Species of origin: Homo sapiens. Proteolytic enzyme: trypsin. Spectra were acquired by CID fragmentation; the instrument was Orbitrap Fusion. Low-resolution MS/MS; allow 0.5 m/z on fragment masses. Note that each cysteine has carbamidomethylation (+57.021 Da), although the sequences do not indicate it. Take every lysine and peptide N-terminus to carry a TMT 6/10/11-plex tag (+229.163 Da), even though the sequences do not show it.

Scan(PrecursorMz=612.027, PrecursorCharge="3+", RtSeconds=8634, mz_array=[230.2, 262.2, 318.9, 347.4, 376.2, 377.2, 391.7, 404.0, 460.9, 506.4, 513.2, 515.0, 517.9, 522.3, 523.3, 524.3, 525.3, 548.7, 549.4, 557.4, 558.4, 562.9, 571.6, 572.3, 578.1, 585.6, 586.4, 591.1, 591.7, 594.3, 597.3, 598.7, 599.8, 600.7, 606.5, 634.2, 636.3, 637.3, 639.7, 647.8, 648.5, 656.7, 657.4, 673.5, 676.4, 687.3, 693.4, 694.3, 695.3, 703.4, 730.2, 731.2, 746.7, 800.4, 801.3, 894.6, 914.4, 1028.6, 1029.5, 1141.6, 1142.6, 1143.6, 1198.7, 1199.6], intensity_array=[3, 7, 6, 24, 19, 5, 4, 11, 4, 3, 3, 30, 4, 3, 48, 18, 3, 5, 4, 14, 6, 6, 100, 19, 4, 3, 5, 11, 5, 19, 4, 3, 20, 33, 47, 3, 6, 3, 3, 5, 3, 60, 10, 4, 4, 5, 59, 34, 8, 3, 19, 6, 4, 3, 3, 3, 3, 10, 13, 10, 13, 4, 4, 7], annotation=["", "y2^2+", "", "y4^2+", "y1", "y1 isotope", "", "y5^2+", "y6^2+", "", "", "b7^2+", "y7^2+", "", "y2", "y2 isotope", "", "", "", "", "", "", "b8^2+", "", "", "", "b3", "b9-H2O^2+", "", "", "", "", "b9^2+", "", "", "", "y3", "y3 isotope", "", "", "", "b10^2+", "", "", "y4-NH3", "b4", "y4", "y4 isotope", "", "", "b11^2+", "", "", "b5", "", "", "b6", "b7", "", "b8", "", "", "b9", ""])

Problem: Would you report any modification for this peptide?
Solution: Yes. Modification(s): oxidation on M11.

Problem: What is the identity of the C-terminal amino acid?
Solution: Lysine (K).

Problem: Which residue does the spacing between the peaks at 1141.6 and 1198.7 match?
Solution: They sit 57.1 apart, and that matches glycine (G) (residue mass 57.0).

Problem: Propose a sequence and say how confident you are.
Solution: GWLTINNIGIM[Oxidation]K
Reliability: 0.99